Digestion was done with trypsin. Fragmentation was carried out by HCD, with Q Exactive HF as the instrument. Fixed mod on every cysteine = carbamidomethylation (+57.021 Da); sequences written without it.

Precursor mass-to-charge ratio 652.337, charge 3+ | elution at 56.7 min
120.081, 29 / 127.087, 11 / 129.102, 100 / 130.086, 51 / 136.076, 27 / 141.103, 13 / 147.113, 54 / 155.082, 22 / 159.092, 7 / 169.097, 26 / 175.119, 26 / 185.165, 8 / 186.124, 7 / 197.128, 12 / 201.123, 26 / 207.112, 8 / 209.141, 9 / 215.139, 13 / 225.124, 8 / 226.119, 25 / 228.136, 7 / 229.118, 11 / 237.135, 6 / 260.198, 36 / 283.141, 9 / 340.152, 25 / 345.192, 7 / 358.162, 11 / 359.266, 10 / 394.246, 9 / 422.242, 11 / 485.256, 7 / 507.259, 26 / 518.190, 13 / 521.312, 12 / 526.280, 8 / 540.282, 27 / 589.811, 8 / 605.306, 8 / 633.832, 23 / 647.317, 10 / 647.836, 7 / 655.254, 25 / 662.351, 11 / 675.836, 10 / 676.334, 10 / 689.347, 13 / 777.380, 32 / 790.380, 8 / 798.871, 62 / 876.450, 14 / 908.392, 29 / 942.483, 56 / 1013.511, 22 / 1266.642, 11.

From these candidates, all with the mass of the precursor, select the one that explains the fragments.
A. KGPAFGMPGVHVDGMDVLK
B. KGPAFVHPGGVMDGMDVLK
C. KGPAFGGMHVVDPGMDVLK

KGPAFGMPGVHVDGMDVLK, listed as A. b and y ions matched to peaks: 18 for A, 10 for B and 8 for C.

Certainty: very strong, 99%
Fragment matches: F immonium = 120.081; internal GP-CO = 127.087; y1-H2O = 129.102; y1-NH3 = 130.086; y1 = 147.113; internal GP = 155.082; b2-NH3 = 169.097; b2 = 186.124; internal VH-CO = 209.141; internal GPA = 226.119; internal VH = 237.135; y2 = 260.198; y3 = 359.266; y9^2 = 507.259; b11^2 = 540.282; b12^2 = 589.811; internal PGVHVD = 605.306; y12^2 = 633.832; b13^2 = 647.317; y6 = 662.351; b14^2 = 675.836; b14^2 iso1 = 676.334; b7 = 689.347; y7 = 777.380; b16^2 = 798.871; y8 = 876.450; b10 = 942.483; y9 = 1013.511; y12 = 1266.642